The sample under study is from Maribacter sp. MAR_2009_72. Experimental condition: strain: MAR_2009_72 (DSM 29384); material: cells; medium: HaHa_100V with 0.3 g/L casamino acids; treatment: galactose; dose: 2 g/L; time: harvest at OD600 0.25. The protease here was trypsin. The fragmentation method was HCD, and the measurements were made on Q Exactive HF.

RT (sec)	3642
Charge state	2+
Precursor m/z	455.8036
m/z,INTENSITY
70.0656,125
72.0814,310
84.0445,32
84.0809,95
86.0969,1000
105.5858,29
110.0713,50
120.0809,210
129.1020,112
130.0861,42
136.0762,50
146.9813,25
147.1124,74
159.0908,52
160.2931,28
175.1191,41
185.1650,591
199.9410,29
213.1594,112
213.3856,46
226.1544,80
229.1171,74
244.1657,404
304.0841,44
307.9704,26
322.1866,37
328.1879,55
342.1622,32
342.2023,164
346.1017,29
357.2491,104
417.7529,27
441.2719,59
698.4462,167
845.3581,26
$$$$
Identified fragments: 147.1124 [y1 +K], 244.1657 [y2 +P], 357.2491 [y3 +L], 698.4462 [y6 +DLI], 213.1594 [b2 +LV], 328.1879 [b3 +D], 441.2719 [b4 +L], 129.1020 [y1-H2O], 130.0861 [y1-NH3], 226.1544 [y2-H2O], 185.1650 [a2], 229.1171 [int. DL], 342.2023 [int. DLI], 70.0656 [P immonium], 72.0814 [V immonium], 84.0809 [K-NH3 immonium], 86.0969 [L/I immonium]
Candidate sequences: {"LVDLILPK": 0.65, "LVDIILPK": 0.30}
These differ only by I and L, which have the same mass.
Neutral mass: 909.593 Da